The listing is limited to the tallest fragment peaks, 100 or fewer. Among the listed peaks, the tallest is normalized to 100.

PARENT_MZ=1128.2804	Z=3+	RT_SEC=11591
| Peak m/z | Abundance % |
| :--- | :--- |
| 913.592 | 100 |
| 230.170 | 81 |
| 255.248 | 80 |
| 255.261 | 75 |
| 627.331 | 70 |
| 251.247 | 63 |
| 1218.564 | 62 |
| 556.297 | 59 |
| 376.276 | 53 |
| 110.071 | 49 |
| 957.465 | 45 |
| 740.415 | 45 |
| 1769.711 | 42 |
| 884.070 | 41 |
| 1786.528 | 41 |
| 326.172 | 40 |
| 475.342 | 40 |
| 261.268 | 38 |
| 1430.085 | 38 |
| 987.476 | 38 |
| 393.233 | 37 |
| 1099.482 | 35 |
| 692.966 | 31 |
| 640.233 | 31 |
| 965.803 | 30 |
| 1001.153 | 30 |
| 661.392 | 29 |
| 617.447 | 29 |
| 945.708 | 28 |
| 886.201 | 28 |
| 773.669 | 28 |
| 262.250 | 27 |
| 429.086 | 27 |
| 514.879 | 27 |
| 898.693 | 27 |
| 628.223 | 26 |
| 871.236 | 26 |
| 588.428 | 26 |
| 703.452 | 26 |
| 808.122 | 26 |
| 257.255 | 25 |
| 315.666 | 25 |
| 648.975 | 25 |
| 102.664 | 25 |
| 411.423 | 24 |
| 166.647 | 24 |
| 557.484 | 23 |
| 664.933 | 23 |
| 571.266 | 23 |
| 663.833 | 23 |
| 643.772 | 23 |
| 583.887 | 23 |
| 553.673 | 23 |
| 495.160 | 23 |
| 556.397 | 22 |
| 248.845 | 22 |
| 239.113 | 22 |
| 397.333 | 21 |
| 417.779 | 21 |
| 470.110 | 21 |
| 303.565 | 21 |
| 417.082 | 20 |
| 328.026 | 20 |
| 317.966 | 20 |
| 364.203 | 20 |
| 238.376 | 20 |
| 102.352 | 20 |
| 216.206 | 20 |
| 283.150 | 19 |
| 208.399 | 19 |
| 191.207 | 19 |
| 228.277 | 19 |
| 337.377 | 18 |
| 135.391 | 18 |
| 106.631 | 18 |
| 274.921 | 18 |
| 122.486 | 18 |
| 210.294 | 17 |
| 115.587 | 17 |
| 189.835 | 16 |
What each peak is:
| m/z | ion |
|---|---|
| 376.276 | y1 |
| 475.342 | y2 |
| 588.428 | y3 |
| 703.452 | y4 |
| 913.592 | y6 |
| 393.233 | b1 |
| 556.297 | b2 |
| 627.331 | b3 |
| 740.415 | b4 |
| 957.465 | b6 |
| 1218.564 | b9 |
| 326.172 | int PLD |
| 110.071 | imm(H) |
| 230.170 | whole tag |
Peptide matches:
#1 (+229.16)-YYALC(+57.02)GFGGILSC(+57.02)GLTHTAVVPLDLVK(+229.16): probable
Formula: C150[13C]8H250N34[15N]2O41S2
Calculated monoisotopic mass: 3381.8235 Da
Matched intensity: 29%
Backbone bonds with an ion: 11 of 26
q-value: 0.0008
Species: Cyprinodon variegatus
Measured neutral mass: 3381.819 Da
Order taken from the database: C5-G6, F7-G9, I10-V21, P22-L23

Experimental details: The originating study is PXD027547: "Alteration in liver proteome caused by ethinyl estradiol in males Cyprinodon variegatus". The analysed material came from Cyprinodon variegatus. Sample details: run type: fraction series; material: liver; sex: male; TMT mix: 5 ethinyl estradiol 100 ng/L pools and 5 solvent control (DMSO) pools; time: 7 days exposure. Proteolysis was carried out with trypsin. Instrument | LTQ Orbitrap Elite.